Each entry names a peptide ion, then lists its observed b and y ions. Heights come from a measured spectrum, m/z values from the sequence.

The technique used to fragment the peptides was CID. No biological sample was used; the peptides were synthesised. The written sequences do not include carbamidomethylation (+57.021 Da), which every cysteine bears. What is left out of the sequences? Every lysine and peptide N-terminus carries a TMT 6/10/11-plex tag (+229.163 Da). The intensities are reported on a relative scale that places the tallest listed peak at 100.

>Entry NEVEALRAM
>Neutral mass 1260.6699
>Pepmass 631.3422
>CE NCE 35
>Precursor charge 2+
#1 221.095 <1> = y2
#2 344.213 <13> = b1
#3 345.684 <4> = y6++
#4 377.197 <6> = y3
#5 395.218 <1> = y7++
#6 473.256 <36> = b2
#7 490.281 <7> = y4
#8 521.298 <100> = b7++
#9 556.817 <38> = b8++
#10 561.318 <49> = y5
#11 572.324 <19> = b3
#12 690.360 <13> = y6
#13 701.367 <60> = b4
#14 772.404 <38> = b5
#15 789.429 <36> = y7
#16 885.488 <25> = b6
#17 918.471 <12> = y8
#18 1041.589 <1> = b7
END

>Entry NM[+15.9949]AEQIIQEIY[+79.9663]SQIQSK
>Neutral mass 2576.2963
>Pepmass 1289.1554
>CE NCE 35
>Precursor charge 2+
#1 376.276 <14> = y1
#2 463.308 <31> = y2
#3 491.249 <8> = b2
#4 562.286 <12> = b3
#5 591.366 <43> = y3
#6 638.331 <2> = y8++
#7 691.328 <29> = b4
#8 702.852 <2> = y9++
#9 704.450 <32> = y4
#10 819.387 <50> = b5
#11 823.424 <2> = y11++
#12 832.509 <19> = y5
#13 919.541 <63> = y6
#14 932.471 <76> = b6
#15 943.995 <2> = y13++
#16 1008.516 <2> = y14++
#17 1044.035 <2> = y15++
#18 1045.555 <94> = b7
#19 1117.552 <6> = y16++
#20 1162.571 <100> = y7
#21 1173.614 <58> = b8
#22 1275.655 <25> = y8
#23 1302.656 <33> = b9
#24 1404.697 <5> = y9
#25 1415.740 <58> = b10
#26 1532.756 <5> = y10
#27 1645.840 <79> = y11
#28 1658.770 <23> = b11
#29 1745.802 <6> = b12
#30 1758.924 <29> = y12
#31 1873.860 <11> = b13
#32 1886.983 <5> = y13
#33 1986.944 <14> = b14
END

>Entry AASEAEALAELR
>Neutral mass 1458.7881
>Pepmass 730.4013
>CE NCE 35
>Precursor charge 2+
#1 288.203 <71> = y2
#2 301.207 <30> = b1
#3 372.244 <25> = b2
#4 417.246 <5> = y3
#5 459.276 <16> = b3
#6 488.283 <8> = y4
#7 501.267 <1> = y9++
#8 544.783 <2> = y10++
#9 580.301 <2> = y11++
#10 588.319 <57> = b4
#11 601.367 <11> = y5
#12 659.356 <43> = b5
#13 672.404 <74> = y6
#14 788.399 <76> = b6
#15 801.446 <17> = y7
#16 859.436 <88> = b7
#17 872.484 <56> = y8
#18 972.520 <60> = b8
#19 1001.526 <18> = y9
#20 1043.557 <48> = b9
#21 1088.558 <44> = y10
#22 1159.595 <54> = y11
#23 1172.600 <100> = b10
#24 1285.684 <19> = b11
END